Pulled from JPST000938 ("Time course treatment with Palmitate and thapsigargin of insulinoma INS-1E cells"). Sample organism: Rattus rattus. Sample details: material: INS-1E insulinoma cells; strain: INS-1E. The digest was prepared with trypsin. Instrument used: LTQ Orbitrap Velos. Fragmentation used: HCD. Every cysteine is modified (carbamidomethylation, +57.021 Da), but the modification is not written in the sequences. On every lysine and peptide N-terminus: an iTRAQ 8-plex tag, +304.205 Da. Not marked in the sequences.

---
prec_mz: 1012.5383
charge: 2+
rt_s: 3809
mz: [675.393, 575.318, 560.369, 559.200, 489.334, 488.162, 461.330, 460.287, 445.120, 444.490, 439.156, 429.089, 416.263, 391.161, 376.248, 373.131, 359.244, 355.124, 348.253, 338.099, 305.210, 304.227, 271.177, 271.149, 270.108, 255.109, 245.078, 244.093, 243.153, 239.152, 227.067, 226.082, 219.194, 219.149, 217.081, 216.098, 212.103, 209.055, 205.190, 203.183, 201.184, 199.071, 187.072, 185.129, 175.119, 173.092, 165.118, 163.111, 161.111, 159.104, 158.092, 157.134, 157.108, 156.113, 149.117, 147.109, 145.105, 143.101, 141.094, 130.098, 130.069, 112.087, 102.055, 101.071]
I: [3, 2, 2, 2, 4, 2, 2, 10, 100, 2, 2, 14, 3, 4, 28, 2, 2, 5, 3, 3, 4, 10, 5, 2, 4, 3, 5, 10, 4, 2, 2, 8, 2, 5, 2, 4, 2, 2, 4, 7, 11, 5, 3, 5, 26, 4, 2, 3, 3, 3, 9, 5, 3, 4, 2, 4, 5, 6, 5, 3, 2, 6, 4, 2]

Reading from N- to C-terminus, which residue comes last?
Arginine, R.

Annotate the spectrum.
* 175.12 = y(1)
* 359.24 = y(3)
* 460.29 = y(4)
* 575.32 = y(5)
* 376.25 = b(1)
* 489.33 = b(2)
* 560.37 = b(3)
* 675.39 = b(4)
* 157.11 = y(1)-H2O
* 158.09 = y(1)-NH3
* 271.18 = y(2)-NH3
* 348.25 = a(1)
* 461.33 = a(2)
* 355.12 = internal-ENE-H2O
* 373.13 = internal-ENE
* 391.16 = internal-NEF
* 488.16 = internal-DENE
* 102.06 = imm. E
* 112.09 = imm. R-NH3
* 305.21 = tag ion

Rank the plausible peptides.
ALADENEFVRDTALR
Estimated confidence: 99%

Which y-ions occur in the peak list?
y1, y3, y4 and y5.

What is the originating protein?
Stalled ribosome sensor GCN1 (Gcn1, F1LRI5, Rattus norvegicus), residues 1785 to 1799; it is shared, with other genes numbering 2.

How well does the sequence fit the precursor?
Calculated m/z: 1012.5393; error: -1.0 ppm.